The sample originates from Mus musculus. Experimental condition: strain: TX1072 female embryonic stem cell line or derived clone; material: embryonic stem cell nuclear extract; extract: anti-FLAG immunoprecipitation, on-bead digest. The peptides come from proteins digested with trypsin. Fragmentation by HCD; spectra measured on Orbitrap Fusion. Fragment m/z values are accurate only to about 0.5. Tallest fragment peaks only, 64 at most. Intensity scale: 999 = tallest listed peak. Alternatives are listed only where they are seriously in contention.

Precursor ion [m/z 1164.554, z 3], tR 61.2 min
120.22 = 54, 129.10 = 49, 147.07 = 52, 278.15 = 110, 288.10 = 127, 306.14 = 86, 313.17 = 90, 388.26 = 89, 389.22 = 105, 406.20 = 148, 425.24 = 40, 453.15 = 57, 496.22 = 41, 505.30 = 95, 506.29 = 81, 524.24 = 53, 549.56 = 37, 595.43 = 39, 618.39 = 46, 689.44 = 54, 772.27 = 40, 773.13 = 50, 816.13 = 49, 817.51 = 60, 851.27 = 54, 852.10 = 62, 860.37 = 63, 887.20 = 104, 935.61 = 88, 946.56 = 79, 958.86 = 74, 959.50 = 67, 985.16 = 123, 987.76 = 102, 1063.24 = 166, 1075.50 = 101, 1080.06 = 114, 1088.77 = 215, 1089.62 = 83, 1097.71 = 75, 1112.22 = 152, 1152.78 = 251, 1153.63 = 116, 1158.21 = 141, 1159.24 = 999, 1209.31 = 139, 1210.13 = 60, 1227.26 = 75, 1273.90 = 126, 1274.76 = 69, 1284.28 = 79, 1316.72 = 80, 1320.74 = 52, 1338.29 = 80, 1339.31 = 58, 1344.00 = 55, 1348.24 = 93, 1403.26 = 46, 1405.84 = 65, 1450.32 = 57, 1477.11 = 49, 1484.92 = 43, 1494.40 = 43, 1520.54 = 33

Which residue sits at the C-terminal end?
K (lysine).

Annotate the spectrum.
{"y1 +K": 147.07, "y2 +M": 278.15, "y3 +Q": 406.20, "y4 +V": 505.30, "y5 +L": 618.39, "y6 +A": 689.44, "y7 +Q": 817.51, "y8 +E": 946.56, "y9 +E": 1075.50, "y11 +QL": 1316.72, "y15^2+": 860.37, "y20^2+": 1080.06, "y21^2+ +R": 1158.21, "y24^2+ +ENH": 1348.24, "y25^2+ +D": 1405.84, "y27^2+ +AS": 1484.92, "y29^3+ +FA": 1063.24, "y30^3+ +F": 1112.22, "b3 +ASF": 306.14, "b4 +F": 453.15, "b5 +A": 524.24, "b6 +A": 595.43, "b15^2+": 816.13, "b19^2+": 987.76, "b21^2+ +SD": 1088.77, "b22^2+ +Q": 1152.78, "b23^2+ +L": 1209.31, "b24^2+ +E": 1273.90, "b25^2+ +E": 1338.29, "b28^2+ +QAL": 1494.40, "y1-H2O": 129.10, "y3-H2O": 388.26, "y3-NH3": 389.22, "b3-H2O": 288.10, "a4": 425.24, "a5": 496.22, "b17^2+ or y16-H2O^2+": 887.20, "immonium F": 120.22}

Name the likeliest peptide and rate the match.
ASFFAASDENHRPLSAASNSDQLEEQALVQMK, almost certain

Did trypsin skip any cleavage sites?
No.

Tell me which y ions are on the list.
y1, y2, y3, y4, y5, y6, y7, y8, y9, y11, y15, y20, y21, y24, y25, y27, y29 and y30.

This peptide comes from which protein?
Signal-induced proliferation-associated 1-like protein 1 (Sipa1l1, Q8C0T5), residues 1673 to 1704.

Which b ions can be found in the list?
b3, b4, b5, b6, b15, b19, b21, b22, b23, b24, b25 and b28.